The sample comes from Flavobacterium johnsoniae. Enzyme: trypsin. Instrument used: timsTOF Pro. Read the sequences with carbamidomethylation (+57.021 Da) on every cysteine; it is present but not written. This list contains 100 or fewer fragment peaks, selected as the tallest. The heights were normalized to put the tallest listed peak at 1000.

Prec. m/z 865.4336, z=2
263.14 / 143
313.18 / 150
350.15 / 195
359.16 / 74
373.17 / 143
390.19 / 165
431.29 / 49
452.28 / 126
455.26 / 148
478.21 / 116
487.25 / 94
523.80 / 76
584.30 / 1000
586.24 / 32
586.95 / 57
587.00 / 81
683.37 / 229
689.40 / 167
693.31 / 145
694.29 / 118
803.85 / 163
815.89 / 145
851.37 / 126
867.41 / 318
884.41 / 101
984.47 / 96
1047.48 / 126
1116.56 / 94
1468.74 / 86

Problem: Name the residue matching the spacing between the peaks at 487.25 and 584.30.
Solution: The gap comes to 97.05. The residue that fits is proline (P), residue mass 97.05.

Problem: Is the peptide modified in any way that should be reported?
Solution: No, there is none to report.

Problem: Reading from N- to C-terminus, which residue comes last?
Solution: Lysine, K.

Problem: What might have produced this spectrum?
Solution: VYWQDGGQIVPPQDK
Reliability: 99%

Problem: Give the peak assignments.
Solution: 263.14 b2+, 350.15 int YW, 373.17 y3-NH3+, 390.19 y3+, 487.25 y4+, 584.30 y5+, 683.37 y6+, 815.89 y14++, 1047.48 b9+, 1468.74 b13+

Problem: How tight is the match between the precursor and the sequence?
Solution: The mass error is +3.2 ppm, as the calculated m/z is 865.4308.